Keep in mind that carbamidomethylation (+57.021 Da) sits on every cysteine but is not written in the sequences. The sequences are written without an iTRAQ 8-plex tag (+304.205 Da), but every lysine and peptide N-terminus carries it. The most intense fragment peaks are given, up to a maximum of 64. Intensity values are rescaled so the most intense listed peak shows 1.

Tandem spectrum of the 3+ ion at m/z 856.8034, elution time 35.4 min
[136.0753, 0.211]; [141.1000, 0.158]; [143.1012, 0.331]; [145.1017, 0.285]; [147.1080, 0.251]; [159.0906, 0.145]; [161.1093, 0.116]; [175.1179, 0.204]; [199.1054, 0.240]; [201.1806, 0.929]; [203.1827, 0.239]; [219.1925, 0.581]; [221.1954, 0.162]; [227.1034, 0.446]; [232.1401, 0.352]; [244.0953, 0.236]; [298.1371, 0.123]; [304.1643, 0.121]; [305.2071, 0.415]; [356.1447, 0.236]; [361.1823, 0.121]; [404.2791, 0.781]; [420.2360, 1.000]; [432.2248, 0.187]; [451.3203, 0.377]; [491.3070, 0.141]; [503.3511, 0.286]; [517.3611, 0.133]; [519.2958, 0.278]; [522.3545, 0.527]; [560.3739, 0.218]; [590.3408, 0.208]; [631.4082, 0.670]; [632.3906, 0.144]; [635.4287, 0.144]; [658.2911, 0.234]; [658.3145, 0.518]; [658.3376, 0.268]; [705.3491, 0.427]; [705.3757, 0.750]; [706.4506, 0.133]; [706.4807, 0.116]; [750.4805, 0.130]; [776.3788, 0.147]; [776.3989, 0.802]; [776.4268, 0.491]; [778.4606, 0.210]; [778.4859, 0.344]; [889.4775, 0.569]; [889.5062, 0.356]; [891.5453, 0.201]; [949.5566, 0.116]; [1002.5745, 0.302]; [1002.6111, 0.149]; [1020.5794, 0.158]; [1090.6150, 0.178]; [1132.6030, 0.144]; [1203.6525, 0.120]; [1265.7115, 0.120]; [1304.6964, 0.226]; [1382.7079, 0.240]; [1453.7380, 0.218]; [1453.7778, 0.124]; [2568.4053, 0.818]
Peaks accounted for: 175.1179 y1; 232.1401 y2; 361.1823 y3; 432.2248 y4; 658.3145 y6; 1090.6150 y7; 1382.7079 y9; 1453.7778 y10; 420.2360 b1; 590.3408 b3; 705.3757 b4; 776.3989 b5; 889.5062 b6; 1002.5745 b7; 491.3070 a2; 2568.4053 precursor; 298.1371 int PEA; 136.0753 Imm-Y
Best match: DVADAILLAYEKPEAEGR (99%)
Error: -6.7 ppm
Explained intensity: 34%
Bond coverage: 14 of 17
Stretches of unproven order: V2-A3, Y10-E11, P13-E14

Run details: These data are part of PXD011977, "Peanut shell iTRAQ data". The sample derives from Arachis hypogaea. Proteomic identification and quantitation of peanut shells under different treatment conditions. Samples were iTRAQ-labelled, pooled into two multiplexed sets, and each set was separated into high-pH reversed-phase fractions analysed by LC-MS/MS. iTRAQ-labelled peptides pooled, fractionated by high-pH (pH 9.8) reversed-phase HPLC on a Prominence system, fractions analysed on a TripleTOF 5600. Conditions of this sample: run type: fraction series; material: shell; extract: high-pH reversed-phase peptide fraction; itraq channels: mixed treatment conditions. The protease here was trypsin. Instrument used: TripleTOF 5600.